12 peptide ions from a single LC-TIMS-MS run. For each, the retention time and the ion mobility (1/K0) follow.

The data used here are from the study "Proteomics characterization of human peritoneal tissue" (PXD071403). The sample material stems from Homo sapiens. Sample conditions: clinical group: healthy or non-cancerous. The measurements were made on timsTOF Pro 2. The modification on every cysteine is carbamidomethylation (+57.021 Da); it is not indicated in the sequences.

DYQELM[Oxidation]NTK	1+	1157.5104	10.6	1.450
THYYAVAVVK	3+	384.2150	14.2	0.688
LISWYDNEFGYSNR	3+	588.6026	31.8	0.815
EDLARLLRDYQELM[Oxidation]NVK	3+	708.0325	33.4	0.882
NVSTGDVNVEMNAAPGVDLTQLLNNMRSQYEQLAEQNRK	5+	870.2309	41.6	1.044
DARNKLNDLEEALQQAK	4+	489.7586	28.5	0.767
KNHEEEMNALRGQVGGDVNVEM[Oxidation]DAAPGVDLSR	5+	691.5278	23.5	0.992
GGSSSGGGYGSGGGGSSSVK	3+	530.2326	5.6	0.815
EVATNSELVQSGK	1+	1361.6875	10.6	1.539
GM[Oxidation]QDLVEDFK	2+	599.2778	22.2	0.875
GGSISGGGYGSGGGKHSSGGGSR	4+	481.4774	5.1	0.779
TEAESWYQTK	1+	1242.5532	15.4	1.523